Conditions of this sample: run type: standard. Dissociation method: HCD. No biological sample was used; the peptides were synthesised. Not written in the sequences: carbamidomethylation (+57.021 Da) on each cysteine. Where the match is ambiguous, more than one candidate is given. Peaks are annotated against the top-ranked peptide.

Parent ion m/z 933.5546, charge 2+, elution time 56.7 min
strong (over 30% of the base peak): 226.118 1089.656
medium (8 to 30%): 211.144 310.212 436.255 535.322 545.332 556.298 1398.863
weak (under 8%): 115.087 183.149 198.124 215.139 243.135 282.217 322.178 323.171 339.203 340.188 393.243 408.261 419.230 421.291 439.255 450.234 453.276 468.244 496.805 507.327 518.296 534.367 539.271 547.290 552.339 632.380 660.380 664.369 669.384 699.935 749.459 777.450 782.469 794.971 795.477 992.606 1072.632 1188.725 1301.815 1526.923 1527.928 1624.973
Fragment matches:
1089.66,y9
226.12,int(PQ)
1398.86,y12
545.33,y9++
436.26,int(LPQP)
211.14,int(LP)
535.32,int(PQPLV)
310.21,int(PLV)
556.30,y4
1188.73,y10
198.12,int(PQ-CO)
992.61,y8
1072.63,y9-NH3
777.45,b7
450.23,b4-H2O
183.15,int(LP-CO)
339.20,int(LPQ)
215.14,a2
534.37,int(PPLLL)
243.14,b2
468.24,b4
323.17,int(PQP)
669.38,y5
699.94,y12++
749.46,a7
322.18,b3-H2O
1301.82,y11
539.27,y4-NH3
547.29,b5-H2O
340.19,b3
496.81,y8++
782.47,y6
1527.93,y13 13C
632.38,int(PQPLVP)
1526.92,y13
Best hit: ELPQPLVPPLLLPHFR
Match confidence: 99%
Elemental formula: C91H144N22O20; Monoisotopic mass: 1865.0927 Da; Intensity explained: 89%; Precursor neutral mass: 1865.095 Da